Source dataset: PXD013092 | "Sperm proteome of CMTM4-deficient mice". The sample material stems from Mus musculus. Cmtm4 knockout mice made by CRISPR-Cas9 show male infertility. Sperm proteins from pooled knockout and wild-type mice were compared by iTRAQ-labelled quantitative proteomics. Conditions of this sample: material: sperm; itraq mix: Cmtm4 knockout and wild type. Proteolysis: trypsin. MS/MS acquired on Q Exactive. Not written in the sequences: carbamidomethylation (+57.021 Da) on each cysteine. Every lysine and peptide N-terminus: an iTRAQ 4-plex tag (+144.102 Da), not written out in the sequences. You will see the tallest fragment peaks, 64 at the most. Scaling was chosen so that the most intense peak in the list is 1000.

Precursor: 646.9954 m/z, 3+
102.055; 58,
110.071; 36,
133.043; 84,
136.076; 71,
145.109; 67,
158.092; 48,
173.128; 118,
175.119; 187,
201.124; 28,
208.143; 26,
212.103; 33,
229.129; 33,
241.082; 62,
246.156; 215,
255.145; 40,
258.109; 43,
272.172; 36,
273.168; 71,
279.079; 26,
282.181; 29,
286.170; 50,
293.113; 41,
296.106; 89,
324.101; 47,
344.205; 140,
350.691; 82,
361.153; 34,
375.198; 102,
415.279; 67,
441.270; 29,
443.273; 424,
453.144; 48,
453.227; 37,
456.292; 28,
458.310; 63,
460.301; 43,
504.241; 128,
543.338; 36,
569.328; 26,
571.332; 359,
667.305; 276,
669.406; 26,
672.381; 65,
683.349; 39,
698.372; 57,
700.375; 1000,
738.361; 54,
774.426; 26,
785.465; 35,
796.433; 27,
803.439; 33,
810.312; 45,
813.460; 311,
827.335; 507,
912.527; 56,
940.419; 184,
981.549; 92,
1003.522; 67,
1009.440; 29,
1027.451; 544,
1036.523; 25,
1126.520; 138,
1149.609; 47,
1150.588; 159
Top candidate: QAVQELVSLCYEEAR (confidence 0.99)
PTMs: only the fixed ones | Share of listed intensity explained: 84% | Protein: Alpha-N-acetylglucosaminidase (Naglu, O88325) | Organism: Mus musculus
Labelled peaks: 175.119 y1, 246.156 y2, 375.198 y3, 504.241 y4, 667.305 y5, 827.335 y6, 940.419 y7, 1027.451 y8, 1126.520 y9, 273.168 b1, 344.205 b2, 443.273 b3, 571.332 b4, 700.375 b5, 813.460 b6, 912.527 b7, 158.092 y1-NH3, 229.129 y2-NH3, 810.312 y6-NH3, 1009.440 y8-H2O, 683.349 b5-NH3, 796.433 b6-NH3, 981.549 b8-H2O, 415.279 a3, 543.338 a4, 672.381 a5, 785.465 a6, 173.128 internal-SL-CO, 201.124 internal-SL, 258.109 internal-QE, 293.113 internal-YE, 296.106 internal-CY-CO, 324.101 internal-CY, 361.153 internal-SLC, 453.144 internal-CYE, 102.055 E immonium, 133.043 C(cam) immonium, 136.076 Y immonium, 145.109 tag ion